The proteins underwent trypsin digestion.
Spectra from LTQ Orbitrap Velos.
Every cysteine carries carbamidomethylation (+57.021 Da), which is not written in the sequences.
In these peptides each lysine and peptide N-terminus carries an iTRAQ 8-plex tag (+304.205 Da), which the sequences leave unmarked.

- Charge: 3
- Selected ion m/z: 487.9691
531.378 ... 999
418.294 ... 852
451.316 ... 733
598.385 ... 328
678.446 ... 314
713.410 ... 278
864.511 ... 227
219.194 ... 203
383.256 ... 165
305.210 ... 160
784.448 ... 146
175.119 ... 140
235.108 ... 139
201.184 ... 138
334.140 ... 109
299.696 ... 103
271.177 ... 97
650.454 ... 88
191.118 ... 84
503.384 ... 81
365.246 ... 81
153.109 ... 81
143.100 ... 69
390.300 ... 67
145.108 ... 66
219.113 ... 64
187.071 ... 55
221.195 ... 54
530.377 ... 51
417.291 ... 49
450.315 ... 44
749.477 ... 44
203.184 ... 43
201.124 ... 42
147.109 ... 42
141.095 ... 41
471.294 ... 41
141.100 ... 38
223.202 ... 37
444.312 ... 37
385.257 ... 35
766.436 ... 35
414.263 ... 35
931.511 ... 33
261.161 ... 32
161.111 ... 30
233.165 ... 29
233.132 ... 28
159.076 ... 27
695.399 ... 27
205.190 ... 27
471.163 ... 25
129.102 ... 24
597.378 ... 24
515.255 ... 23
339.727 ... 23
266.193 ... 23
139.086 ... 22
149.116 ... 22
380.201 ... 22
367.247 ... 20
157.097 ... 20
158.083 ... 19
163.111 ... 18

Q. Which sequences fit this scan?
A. LLFADFK - secure

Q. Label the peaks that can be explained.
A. 451.316 is y1, 598.385 is y2, 299.696 is y2++, 713.410 is y3, 784.448 is y4, 931.511 is y5, 418.294 is b1, 531.378 is b2, 678.446 is b3, 749.477 is b4, 864.511 is b5, 695.399 is y3-H2O, 766.436 is y4-H2O, 390.300 is a1, 503.384 is a2, 650.454 is a3, 159.076 is int. AD-CO, 187.071 is int. AD, 191.118 is int. FA-CO, 219.113 is int. FA, 233.165 is int. LF-CO, 261.161 is int. LF, 334.140 is int. FAD, 305.210 is tag ion